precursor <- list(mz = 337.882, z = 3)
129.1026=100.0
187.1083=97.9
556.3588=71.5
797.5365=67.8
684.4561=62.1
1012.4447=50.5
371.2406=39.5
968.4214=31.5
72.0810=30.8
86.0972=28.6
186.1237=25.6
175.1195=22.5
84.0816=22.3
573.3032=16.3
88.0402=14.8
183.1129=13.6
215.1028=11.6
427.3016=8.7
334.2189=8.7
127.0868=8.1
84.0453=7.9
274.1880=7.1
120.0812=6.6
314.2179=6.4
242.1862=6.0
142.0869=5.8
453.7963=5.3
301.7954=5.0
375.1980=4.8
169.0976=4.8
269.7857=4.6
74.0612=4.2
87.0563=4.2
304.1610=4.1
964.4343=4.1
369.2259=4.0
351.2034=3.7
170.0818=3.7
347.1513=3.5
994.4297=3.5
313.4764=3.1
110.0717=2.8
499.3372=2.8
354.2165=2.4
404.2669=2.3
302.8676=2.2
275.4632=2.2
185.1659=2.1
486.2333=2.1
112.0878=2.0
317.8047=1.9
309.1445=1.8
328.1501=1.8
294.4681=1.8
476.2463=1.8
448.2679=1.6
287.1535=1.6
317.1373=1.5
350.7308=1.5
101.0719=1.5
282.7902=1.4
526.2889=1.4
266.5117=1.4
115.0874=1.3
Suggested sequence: DVIKGKPVR
ID confidence: 0.99
Modifications: none
Explained intensity: 61%
Backbone bonds with an ion: 7 of 8
Measured neutral mass: 1010.624 Da
Stretches of unproven order: D1-V2
What each peak is: 72.0810 [imm. V] | 84.0816 [imm. K-NH3] | 86.0972 [imm. L/I] | 88.0402 [a1] | 112.0878 [imm. R-NH3] | 175.1195 [y1] | 186.1237 [y3^2+] | 187.1083 [a2] | 215.1028 [b2] | 242.1862 [int. IK] | 274.1880 [y2] | 314.2179 [int. KGK] | 334.2189 [y6-NH3^2+] | 354.2165 [y3-NH3] | 371.2406 [y3] | 427.3016 [int. IKGK] | 499.3372 [y4] | 556.3588 [y5] | 684.4561 [y6] | 797.5365 [y7]

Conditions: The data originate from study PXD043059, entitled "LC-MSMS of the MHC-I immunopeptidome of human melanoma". The sample material stems from Homo sapiens. Recorded for this sample: extract: MHC class I immunoprecipitated peptides. Enzyme field: none; sample not digested. The spectra were recorded on orbitrap.